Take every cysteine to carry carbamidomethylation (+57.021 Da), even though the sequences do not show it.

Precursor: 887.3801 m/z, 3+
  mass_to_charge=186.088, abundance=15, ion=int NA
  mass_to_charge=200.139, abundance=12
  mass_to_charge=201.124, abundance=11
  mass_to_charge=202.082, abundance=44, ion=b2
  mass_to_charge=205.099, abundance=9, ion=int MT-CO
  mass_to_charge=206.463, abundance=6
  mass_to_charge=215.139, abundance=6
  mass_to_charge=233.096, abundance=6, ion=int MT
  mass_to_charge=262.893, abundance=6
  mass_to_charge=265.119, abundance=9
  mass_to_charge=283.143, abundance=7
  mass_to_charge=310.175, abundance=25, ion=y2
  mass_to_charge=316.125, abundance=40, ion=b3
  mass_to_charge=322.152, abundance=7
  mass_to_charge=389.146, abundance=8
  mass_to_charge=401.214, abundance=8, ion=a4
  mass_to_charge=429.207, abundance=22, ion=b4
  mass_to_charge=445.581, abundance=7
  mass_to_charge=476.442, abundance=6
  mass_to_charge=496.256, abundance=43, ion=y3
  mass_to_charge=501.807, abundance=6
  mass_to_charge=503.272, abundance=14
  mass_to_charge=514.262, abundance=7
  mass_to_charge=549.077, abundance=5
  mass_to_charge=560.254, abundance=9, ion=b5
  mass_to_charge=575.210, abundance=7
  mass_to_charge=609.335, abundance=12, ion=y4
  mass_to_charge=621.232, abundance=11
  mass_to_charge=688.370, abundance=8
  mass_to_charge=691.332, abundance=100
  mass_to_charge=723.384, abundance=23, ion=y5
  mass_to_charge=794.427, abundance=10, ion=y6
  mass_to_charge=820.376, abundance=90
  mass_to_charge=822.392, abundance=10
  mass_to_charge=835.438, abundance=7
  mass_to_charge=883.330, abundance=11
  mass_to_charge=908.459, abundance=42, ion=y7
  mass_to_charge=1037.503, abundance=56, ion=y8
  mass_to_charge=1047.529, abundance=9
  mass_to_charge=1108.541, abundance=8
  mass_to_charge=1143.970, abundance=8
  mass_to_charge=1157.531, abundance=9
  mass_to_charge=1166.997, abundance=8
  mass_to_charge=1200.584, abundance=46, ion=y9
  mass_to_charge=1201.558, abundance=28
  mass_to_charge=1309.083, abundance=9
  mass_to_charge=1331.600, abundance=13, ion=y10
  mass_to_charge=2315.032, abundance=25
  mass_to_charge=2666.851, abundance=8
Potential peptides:
  SNNIMMTMGSDFMYENANLWYK	very high, 99%
Precursor mass error: -1.2 ppm
Share of listed intensity explained: 47%
Bonds covered: 13 of 21
Protein: Alpha-mannosidase (NEMVEDRAFT_v1g244860, A7SFA1)
Position in protein: 287-308
Taxon: Nematostella vectensis
Order not shown by the fragments: S1-N2, M6-F12, Y21-K22

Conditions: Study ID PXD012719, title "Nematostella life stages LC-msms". This sample is of Nematostella vectensis origin. The proteins underwent trypsin digestion. Spectrometer: Q Exactive. Fragment m/z values are singly charged equivalents where a charge could be assigned, and as recorded otherwise.